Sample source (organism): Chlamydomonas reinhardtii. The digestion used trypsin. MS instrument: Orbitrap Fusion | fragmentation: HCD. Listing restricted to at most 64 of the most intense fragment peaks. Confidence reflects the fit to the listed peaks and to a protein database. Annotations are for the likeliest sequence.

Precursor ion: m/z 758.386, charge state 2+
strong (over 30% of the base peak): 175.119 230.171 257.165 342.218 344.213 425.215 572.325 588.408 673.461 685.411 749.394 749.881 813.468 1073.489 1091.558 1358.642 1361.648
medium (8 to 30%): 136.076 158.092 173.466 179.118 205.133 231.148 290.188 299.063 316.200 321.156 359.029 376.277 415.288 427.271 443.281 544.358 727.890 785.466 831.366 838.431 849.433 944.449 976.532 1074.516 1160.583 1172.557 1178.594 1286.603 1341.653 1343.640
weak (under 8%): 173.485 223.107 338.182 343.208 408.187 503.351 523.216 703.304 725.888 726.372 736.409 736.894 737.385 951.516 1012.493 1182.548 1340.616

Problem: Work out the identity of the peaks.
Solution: y1 +R (175.12), y2 +Y (338.18), y3 +S (425.22), y5 +YD (703.30), y6 +Q (831.37), y7 +L (944.45), y8 +E (1073.49), y9 +V (1172.56), b1 +[TMT6plex]-N (344.21), b2 +V (443.28), b3 +E (572.33), b4 +L (685.41), b5 +Q (813.47), b6 +Y (976.53), b7 +D (1091.56), b8 +S (1178.59), b9 +Y (1341.65), y1-17 (158.09), y2-17 (321.16), y3-17 (408.19), y4-17 (523.22), b8-18 (1160.58), a2 (415.29), Imm-Y (136.08), intact tag (230.17)

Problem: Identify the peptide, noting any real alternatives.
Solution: [TMT6plex]-NVELQYDSYR - very high

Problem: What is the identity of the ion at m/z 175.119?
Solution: Identity of m/z 175.119: y1 - the last residue (R), charge 1+.

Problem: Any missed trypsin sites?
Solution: Missed cleavages: none.

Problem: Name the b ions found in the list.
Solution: b1, b2, b3, b4, b5, b6, b7, b8 and b9.